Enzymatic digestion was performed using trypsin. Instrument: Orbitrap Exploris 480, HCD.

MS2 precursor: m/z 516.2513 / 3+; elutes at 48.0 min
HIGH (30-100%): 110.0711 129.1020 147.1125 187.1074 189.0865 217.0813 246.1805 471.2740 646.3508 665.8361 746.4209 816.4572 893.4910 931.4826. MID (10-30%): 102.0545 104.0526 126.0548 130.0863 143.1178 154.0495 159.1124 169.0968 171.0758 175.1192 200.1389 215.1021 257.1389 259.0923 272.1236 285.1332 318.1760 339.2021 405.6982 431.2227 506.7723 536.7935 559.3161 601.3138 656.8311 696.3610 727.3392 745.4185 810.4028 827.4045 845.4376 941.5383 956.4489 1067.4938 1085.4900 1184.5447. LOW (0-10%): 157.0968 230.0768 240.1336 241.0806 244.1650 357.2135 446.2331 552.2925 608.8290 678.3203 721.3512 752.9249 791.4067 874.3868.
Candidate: SEEEMPARIEEVK
Confidence: 75%
Other possibilities: SEEEMPARLEEVK (prob. 20%)
Leucine and isoleucine cannot be told apart here.
Labelled peaks for the leading candidate: 102.0545: immonium E, 104.0526: immonium M, 129.1020: y1-H2O, 130.0863: y1-NH3, 147.1125: y1, 189.0865: a2, 217.0813: b2, 246.1805: y2, 357.2135: y3-H2O, 471.2740: y8^2, 536.7935: y9^2, 601.3138: y10^2, 656.8311: y11-H2O^2, 665.8361: y11^2, 696.3610: int. PARIEE, 721.3512: y12-H2O^2, 941.5383: y8
Looks chimeric with: VDGLSLQNGK [z=2] - 215.1021: b2, 272.1236: b3, 318.1760: y3, 446.2331: y4, 559.3161: y5, 646.3508: y6, 816.4572: y8, 931.4826: y9